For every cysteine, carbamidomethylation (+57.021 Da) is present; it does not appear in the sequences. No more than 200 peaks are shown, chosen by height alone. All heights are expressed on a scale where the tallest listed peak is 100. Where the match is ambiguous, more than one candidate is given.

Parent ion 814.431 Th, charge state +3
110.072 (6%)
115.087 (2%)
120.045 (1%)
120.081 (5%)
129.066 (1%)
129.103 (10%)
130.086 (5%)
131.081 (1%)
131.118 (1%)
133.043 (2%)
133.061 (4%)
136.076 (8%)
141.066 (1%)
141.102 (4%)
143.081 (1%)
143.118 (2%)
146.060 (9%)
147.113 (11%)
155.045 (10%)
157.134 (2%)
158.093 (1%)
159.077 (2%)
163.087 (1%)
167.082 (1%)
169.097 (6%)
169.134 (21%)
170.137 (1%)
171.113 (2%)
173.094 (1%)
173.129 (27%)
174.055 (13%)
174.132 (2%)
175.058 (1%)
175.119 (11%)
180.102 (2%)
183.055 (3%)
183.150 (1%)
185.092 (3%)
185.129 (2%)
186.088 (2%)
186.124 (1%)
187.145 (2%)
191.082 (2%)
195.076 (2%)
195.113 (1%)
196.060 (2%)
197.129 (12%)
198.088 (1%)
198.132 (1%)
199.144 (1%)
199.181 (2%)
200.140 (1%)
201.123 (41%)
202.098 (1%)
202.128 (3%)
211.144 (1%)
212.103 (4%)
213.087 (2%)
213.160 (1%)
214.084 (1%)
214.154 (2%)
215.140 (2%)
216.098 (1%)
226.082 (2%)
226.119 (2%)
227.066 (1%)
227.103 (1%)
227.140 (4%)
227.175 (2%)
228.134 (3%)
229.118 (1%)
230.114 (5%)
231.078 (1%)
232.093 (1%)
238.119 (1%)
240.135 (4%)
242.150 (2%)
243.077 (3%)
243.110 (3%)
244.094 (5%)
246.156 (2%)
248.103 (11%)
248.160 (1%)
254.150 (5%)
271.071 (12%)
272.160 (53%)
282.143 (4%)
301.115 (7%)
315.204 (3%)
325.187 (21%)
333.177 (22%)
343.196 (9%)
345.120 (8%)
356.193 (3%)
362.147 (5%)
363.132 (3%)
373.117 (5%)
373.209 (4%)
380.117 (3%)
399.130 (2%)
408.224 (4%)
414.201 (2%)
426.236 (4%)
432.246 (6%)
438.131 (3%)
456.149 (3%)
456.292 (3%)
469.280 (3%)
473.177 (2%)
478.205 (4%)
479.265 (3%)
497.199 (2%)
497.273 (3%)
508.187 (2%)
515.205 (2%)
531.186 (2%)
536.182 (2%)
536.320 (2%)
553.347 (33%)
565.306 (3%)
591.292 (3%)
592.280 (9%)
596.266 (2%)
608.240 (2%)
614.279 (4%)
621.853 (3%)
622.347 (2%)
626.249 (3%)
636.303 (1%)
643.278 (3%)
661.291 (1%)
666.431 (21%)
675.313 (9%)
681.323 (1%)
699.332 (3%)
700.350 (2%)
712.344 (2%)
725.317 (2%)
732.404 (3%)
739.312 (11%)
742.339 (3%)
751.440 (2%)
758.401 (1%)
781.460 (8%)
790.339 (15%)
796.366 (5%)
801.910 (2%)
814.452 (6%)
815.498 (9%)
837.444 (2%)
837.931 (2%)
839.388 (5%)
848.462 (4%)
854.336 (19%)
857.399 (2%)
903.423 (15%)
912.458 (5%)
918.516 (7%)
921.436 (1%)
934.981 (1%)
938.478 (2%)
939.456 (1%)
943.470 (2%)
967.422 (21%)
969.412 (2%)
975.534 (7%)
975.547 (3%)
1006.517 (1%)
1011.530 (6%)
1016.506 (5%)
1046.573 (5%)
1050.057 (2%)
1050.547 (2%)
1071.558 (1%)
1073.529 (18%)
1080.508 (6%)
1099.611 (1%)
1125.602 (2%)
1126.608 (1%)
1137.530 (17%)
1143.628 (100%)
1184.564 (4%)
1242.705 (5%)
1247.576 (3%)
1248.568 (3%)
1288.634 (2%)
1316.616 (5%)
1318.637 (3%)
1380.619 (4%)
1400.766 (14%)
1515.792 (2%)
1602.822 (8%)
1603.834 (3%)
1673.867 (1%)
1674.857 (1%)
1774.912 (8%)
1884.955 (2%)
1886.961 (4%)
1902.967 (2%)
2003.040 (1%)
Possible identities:
1) SLAAPVQTASDGTVPAGHDLPPLAR - firm, 99%
Mods: none
Elemental formula: C106H173N31O35
Monoisotopic mass: 2440.2710 Da
Explained intensity: 49%
Cleavages seen: 20 of 24
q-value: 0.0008
Residues the ladder does not order: S1-L2, P5-V6, G12-T13, P22-L23
Matched peaks: y_11 (1143.628); b_3 (272.160); b_2 (201.123); y_5 (553.347); a_2 (173.129); y_6 (666.431); internal PV-CO (169.134); b_4-H2O (325.187); y_14 (1400.766); internal PV (197.129); y_1 (175.119); b_4 (343.196); y_7 (781.460); y_18 (1774.912); y_16 (1602.822); y_8 (918.516); y_9 (975.534); internal AP (169.097); immonium H (110.072); y_12 (1242.705); y_10 (1046.573); b_3-H2O (254.150); internal QT (230.114); internal PAGHD (478.205); internal AAP (240.135); internal PVQT (426.236); internal QT-H2O (212.103); internal AP-CO (141.102); internal VQ (228.134); a_4 (315.204); b_2+i (202.128); y_16+i (1603.834); y_4 (456.292); y_9-H2O(2+) (479.265); internal PAGHDL (591.292); internal PVQTA (497.273); y_12(2+) (621.853); y_2 (246.156); y_21(2+) (1050.057); y_19 (1902.967); internal LA (185.129); y_19-NH3(2+) (943.470); y_16(2+) (801.910); a_2+i (174.132); y_15 (1515.792); internal PAG (226.119); internal AS (159.077); internal AA-CO (115.087); y_19-H2O (1884.955); y_5-NH3 (536.320); internal LA-CO (157.134); internal PV-CO+i (170.137); y_15(2+) (758.401); y_17 (1673.867); internal PV+i (198.132); internal AA (143.081); y_1-NH3 (158.093); internal VQ-CO (200.140); internal AG (129.066); internal LP-CO (183.150); internal DL (229.118); internal AS-H2O (141.066); internal AS-CO (131.081); internal LP (211.144); internal PP (195.113); internal TA (173.094); y_17+i (1674.857)

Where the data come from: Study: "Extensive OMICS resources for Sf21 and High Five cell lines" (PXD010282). The study covers Spodoptera frugiperda and Trichoplusia ni. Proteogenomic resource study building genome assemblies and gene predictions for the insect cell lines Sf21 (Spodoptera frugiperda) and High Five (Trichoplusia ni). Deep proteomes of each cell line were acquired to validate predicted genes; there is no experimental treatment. Cleavage enzyme: trypsin. The software merged each recognised isotope cluster into one peak at charge 1.